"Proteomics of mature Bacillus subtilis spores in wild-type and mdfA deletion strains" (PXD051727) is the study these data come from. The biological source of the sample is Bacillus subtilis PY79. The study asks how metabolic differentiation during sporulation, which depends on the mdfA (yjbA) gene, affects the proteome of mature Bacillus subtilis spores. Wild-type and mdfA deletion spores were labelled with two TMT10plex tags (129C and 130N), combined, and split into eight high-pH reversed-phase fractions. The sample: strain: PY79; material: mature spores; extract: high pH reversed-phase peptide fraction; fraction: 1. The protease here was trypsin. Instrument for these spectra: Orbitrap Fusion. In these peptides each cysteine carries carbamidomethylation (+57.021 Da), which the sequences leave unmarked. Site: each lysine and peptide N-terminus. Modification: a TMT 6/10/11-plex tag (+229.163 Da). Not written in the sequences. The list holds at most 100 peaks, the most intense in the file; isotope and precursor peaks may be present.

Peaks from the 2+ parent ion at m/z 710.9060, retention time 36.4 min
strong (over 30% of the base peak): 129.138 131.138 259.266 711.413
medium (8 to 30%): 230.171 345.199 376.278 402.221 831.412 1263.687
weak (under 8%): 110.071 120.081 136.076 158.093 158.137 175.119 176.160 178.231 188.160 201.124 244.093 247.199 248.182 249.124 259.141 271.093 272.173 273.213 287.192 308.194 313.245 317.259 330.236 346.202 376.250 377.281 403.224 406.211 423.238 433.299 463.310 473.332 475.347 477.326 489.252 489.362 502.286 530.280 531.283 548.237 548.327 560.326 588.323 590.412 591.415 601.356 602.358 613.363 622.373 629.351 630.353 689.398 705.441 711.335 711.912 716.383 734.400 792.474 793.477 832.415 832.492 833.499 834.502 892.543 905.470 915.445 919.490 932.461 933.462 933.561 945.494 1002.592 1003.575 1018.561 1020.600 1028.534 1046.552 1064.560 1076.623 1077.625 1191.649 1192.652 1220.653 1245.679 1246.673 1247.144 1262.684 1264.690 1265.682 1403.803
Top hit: GDQVSDTLK
ID confidence: 0.99
Calculated mass: 1419.7975 Da | Precursor error: -0.0 ppm | Explained intensity: 37% | From protein: NAD kinase 1 (ppnKA, O31612) | Position in protein: 9-17 | Protein's organism: Bacillus subtilis | Residues whose order the peaks leave open: none
Explained peaks:
376.278	y1
489.362	y2
590.412	y3
705.441	y4
792.474	y5
287.192	b1
402.221	b2
530.280	b3
629.351	b4
716.383	b5
831.412	b6
932.461	b7
502.286	a3
601.356	a4
230.171	cleaved tag
129.138	tag reporter
131.138	tag reporter
377.281	y1 13C
403.224	b2 13C
531.283	b3 13C
591.415	y3 13C
602.358	a4 13C
630.353	b4 13C
793.477	y5 13C
832.415	b6 13C